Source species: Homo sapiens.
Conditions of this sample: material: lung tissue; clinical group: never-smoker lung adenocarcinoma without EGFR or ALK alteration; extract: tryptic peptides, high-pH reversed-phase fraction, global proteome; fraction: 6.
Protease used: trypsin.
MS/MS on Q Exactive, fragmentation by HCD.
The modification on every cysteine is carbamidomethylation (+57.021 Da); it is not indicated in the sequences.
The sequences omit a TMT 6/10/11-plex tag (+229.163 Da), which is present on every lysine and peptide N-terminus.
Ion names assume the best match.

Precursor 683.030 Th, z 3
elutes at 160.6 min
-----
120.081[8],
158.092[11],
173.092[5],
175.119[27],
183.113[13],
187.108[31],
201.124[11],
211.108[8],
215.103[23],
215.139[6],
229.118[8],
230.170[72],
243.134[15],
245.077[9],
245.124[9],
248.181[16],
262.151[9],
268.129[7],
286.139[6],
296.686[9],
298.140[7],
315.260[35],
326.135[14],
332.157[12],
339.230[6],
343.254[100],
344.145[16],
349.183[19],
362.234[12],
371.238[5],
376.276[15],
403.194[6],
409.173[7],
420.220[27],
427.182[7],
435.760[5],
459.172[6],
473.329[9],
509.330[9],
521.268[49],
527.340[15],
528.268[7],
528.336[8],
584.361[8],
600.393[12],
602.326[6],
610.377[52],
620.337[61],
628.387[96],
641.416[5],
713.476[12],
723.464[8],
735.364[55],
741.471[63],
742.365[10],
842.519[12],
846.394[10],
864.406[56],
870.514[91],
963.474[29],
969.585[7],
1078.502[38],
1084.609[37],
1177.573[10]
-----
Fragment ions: 175.119: y1, 262.151: y2, 349.183: y3, 420.220: y4, 521.268: y5, 620.337: y6, 735.364: y7, 864.406: y8, 963.474: y9, 1078.502: y10, 1177.573: y11, 343.254: b1, 527.340: b3, 628.387: b4, 741.471: b5, 870.514: b6, 969.585: b7, 1084.609: b8, 158.092: y1-NH3, 245.124: y2-NH3, 332.157: y3-NH3, 403.194: y4-NH3, 602.326: y6-H2O, 846.394: y8-H2O, 509.330: b3-H2O, 610.377: b4-H2O, 723.464: b5-H2O, 315.260: a1, 600.393: a4, 713.476: a5, 842.519: a6, 173.092: internal TA, 183.113: internal VT-H2O, 187.108: internal VD-CO, 201.124: internal VT, 211.108: internal EV-H2O, 215.103: internal VD, 215.139: internal TL, 229.118: internal EV, 243.134: internal LE, 245.077: internal ED, 268.129: internal PST-H2O, 286.139: internal PST, 326.135: internal EVD-H2O, 344.145: internal EVD, 459.172: internal DVED, 528.268: internal PSTLE, 230.170: tag ion
Best candidate: IPSTLEVDVEDVTASSR (confidence 0.99)
Modifications: only the fixed ones | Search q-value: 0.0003 | From protein: Protein THEMIS2 (THEMIS2, Q5TEJ8) | Taxon: Homo sapiens